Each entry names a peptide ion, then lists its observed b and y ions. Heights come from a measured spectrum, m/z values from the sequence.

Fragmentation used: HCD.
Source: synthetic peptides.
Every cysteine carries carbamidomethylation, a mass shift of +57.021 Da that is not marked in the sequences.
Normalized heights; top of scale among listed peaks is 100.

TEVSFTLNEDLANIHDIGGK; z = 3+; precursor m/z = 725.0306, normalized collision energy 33
[147.11, 7] [y1]
[204.13, 4] [y2]
[231.10, 100] [b2]
[261.16, 22] [y3]
[330.17, 11] [b3]
[374.24, 14] [y4]
[417.20, 3] [b4]
[462.75, 2] [y9^2+]
[489.27, 14] [y5]
[519.29, 2] [y10^2+]
[576.80, 2] [y11^2+]
[626.33, 31] [y6]
[641.33, 1] [y12^2+]
[698.35, 9] [y13^2+]
[739.41, 8] [y7]
[754.89, 6] [y14^2+]
[805.41, 9] [y15^2+]
[853.45, 21] [y8]
[878.95, 5] [y16^2+]
[892.44, 4] [b8]
[922.46, 6] [y17^2+]
[924.49, 26] [y9]
[972.00, 2] [y18^2+]
[1021.48, 3] [b9]
[1037.57, 15] [y10]
[1152.60, 20] [y11]
[1249.59, 2] [b11]
[1281.64, 13] [y12]
[1395.69, 21] [y13]
[1508.77, 6] [y14]
[1609.82, 3] [y15]

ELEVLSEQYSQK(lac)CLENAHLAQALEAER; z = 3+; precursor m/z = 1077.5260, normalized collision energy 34
[175.12, 100] [y1]
[243.13, 47] [b2]
[372.18, 62] [b3]
[375.20, 29] [y3]
[688.36, 27] [y6]
[887.46, 41] [y8]
[1000.54, 24] [y9]
[1137.60, 36] [y10]
[1322.68, 37] [y12]

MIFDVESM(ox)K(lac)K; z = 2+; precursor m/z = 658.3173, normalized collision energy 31
[147.11, 54] [y1]
[245.13, 100] [b2]
[347.23, 48] [y2]
[392.20, 14] [b3]
[462.72, 4] [y7^2+]
[494.26, 28] [y3]
[507.23, 18] [b4]
[536.26, 7] [y8^2+]
[581.30, 70] [y4]
[585.26, 27] [b9^2+]
[710.34, 71] [y5]
[735.34, 3] [b6]
[809.41, 43] [y6]
[822.37, 7] [b7]
[924.43, 49] [y7]
[1071.50, 84] [y8]
[1184.59, 3] [y9]

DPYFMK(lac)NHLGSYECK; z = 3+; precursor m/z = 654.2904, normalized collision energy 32
[147.11, 43] [y1]
[213.09, 100] [b2]
[218.60, 1] [y3^2+]
[376.15, 55] [b3]
[428.70, 6] [y7^2+]
[436.19, 3] [y3]
[523.22, 11] [b4]
[654.26, 1] [b5]
[654.31, 2] [y10^2+]
[686.28, 1] [y5]
[719.83, 5] [y11^2+]
[743.30, 14] [y6]
[856.39, 15] [y7]
[993.45, 6] [y8]

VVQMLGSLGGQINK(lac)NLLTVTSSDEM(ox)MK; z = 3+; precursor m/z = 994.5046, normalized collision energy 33
[147.11, 20] [y1]
[199.14, 26] [b2]
[327.20, 100] [b3]
[425.19, 26] [y3]
[458.24, 41] [b4]
[554.23, 17] [y4]
[571.33, 22] [b5]
[669.26, 20] [y5]
[715.38, 17] [b7]
[756.29, 24] [y6]
[843.32, 37] [y7]
[944.37, 90] [y8]
[1043.44, 38] [y9]
[1144.49, 70] [y10]
[1257.57, 35] [y11]
[1370.65, 22] [y12]
[1484.70, 16] [y13]

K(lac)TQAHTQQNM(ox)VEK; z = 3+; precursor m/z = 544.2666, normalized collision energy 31
[147.11, 100] [y1]
[261.63, 3] [y4^2+]
[276.16, 15] [y2]
[302.17, 16] [b2]
[319.67, 22] [b5^2+]
[375.22, 13] [y3]
[430.23, 7] [b3]
[434.22, 1] [b7^2+]
[497.24, 13] [y8^2+]
[498.25, 21] [b8^2+]
[522.26, 18] [y4]
[555.27, 22] [b9^2+]
[565.77, 20] [y9^2+]
[601.29, 86] [y10^2+]
[628.79, 7] [b10^2+]
[636.30, 10] [y5]
[638.33, 14] [b5]
[715.84, 62] [y12^2+]
[739.37, 5] [b6]
[764.36, 31] [y6]
[867.43, 8] [b7]
[892.42, 8] [y7]
[993.47, 18] [y8]
[995.49, 4] [b8]
[1201.56, 2] [y10]

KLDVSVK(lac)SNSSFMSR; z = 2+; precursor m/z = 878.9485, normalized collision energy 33
[175.12, 31] [y1]
[242.19, 13] [b2]
[357.21, 19] [b3]
[393.19, 9] [y3]
[456.28, 14] [b4]
[543.31, 8] [b5]
[828.37, 13] [y7]
[915.40, 54] [y8]
[1214.58, 35] [y10]
[1301.62, 100] [y11]
[1400.68, 36] [y12]
[1515.71, 46] [y13]
[1628.79, 20] [y14]